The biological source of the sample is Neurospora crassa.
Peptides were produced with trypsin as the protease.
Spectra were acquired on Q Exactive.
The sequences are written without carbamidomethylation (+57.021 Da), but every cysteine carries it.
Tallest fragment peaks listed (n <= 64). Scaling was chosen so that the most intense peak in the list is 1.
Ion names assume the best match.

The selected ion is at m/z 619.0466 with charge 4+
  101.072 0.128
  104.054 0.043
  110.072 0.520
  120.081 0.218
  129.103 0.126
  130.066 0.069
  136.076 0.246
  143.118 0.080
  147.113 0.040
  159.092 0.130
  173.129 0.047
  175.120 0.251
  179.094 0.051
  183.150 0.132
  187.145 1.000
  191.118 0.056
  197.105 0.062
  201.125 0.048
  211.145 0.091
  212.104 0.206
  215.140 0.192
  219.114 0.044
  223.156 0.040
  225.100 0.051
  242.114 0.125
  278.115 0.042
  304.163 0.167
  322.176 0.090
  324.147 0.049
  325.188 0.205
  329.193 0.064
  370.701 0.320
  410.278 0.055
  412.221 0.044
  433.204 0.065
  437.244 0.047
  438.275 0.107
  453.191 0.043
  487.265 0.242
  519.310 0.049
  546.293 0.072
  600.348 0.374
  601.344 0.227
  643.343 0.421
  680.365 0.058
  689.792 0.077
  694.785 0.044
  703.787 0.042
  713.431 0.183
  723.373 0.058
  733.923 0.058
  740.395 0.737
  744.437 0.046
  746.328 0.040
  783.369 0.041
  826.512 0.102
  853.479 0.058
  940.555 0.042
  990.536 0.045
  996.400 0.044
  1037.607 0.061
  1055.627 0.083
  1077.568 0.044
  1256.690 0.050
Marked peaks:
imm H: 110.072
imm Y: 136.076
imm W: 159.092
y1: 175.120
internal LP-CO: 183.150
a2: 187.145
internal SH-CO: 197.105
internal LP: 211.145
b2: 215.140
internal SH: 225.100
internal YN: 278.115
y2: 304.163
y5^2: 322.176
internal HW: 324.147
y6^2: 370.701
y3: 433.204
internal PPLE: 437.244
internal EHW: 453.191
y8-NH3^2: 487.265
y4: 546.293
y5: 643.343
b10-H2O^2: 689.792
y6-NH3: 723.373
y6: 740.395
y7: 853.479
y8: 990.536
y9: 1077.568
Best hit: TLYNEHWEHWSHLPPLEER
Confidence: 0.99
Alternative assignments: none
Modifications: none
Chemical formula: C114H157N31O32
Monoisotopic mass: 2472.1611 Da
Precursor mass error: -1.5 ppm
Intensity explained: 61%
Species: Neurospora crassa
Measured neutral mass: 2472.157 Da